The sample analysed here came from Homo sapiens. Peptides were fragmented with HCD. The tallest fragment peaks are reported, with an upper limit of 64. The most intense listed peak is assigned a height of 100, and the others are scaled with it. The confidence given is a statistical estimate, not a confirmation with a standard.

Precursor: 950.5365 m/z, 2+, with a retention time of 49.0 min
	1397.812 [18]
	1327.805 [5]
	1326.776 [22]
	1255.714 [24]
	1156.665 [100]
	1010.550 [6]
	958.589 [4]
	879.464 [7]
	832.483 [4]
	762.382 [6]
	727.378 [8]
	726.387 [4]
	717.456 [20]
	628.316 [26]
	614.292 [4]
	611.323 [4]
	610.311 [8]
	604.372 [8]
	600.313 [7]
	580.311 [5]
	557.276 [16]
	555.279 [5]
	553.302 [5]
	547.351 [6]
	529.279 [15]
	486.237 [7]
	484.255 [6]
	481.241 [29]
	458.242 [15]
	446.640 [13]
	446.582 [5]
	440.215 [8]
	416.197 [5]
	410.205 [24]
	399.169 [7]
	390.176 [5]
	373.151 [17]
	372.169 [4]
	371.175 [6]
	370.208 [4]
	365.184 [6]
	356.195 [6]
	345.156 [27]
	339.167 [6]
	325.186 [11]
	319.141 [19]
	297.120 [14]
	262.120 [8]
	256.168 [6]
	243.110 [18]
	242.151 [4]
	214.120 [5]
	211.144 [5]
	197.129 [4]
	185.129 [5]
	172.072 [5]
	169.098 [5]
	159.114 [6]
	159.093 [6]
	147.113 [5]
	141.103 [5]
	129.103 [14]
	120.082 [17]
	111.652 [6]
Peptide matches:
1) FNGALAAVPVQDLGSTVIK, 0.95
Mods: none; Chemical formula: C86H142N22O26; Calculated monoisotopic mass: 1899.0466 Da; Matched intensity: 59%; Protein: Acetyl-CoA acetyltransferase, cytosolic (ACAT2, Q9BWD1); Location: 21-39; Measured neutral mass: 1899.058 Da; Order not shown by the fragments: F1-N2, P9-Q11, S15-I18
Identified fragments: 147.11 y1 +K | 547.35 y5 | 604.37 y6 +G | 717.46 y7 +L | 832.48 y8 +D | 1156.67 y11 +PVQ | 1255.71 y12 +V | 1326.78 y13 +A | 1397.81 y14 +A | 262.12 b2 +FN | 319.14 b3 +G | 390.18 b4 +A | 129.10 y1-H2O | 372.17 b4-H2O | 373.15 b4-NH3 | 486.24 b5-NH3 | 557.28 b6-NH3 | 628.32 b7-NH3 | 726.39 b8-H2O | 727.38 b8-NH3 | 172.07 NG internal | 185.13 AL internal | 197.13 VP internal | 242.15 GAL internal | 243.11 NGA internal | 256.17 ALA internal | 356.20 NGAL internal | 440.22 PVQD internal | 553.30 PVQDL internal | 120.08 Imm-F